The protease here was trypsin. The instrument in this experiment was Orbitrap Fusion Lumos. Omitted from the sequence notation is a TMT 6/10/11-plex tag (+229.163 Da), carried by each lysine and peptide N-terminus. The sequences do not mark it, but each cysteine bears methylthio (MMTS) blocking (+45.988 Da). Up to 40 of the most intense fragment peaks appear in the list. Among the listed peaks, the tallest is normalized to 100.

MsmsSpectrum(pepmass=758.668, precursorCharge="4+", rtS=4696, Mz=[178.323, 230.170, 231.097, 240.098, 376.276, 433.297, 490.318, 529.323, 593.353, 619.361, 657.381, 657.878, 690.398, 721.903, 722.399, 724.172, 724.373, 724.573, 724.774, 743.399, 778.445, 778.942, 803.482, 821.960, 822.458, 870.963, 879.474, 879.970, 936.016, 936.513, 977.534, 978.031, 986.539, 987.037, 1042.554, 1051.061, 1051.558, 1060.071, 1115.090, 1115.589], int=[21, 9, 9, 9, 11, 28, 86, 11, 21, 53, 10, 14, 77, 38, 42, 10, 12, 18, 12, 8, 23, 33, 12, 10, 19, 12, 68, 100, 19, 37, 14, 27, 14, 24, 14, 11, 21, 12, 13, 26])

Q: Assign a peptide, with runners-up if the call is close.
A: ENKNLQQEISDLTEQIAEGGK - firm, 99%

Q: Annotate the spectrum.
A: cleaved tag 230.170, internal TE 231.097, y1 376.276, y2 433.297, y3 490.318, b5^2 529.323, b6^2 593.353, y4 619.361, b7^2 657.381, b7^2 isotope 657.878, y5 690.398, b8^2 721.903, b8^2 isotope 722.399, b9^2 778.445, b9^2 isotope 778.942, y6 803.482, b10^2 821.960, b11-NH3^2 870.963, b11^2 879.474, b11^2 isotope 879.970, b12^2 936.016, b12^2 isotope 936.513, b13-H2O^2 977.534, b13-NH3^2 978.031, b13^2 986.539, b13^2 isotope 987.037, b14^2 1051.061, b14^2 isotope 1051.558, b15^2 1115.090, b15^2 isotope 1115.589

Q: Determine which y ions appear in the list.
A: y1, y2, y3, y4, y5 and y6.

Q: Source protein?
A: Myosin-2 (Myh2, G3UW82), residues 1508 to 1528 (shared; other genes: 3).

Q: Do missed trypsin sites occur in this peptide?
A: 1 altogether: after K3.

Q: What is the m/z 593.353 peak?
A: m/z 593.353 = b6^2; the first 6 residues (ENKNLQ), charge 2+.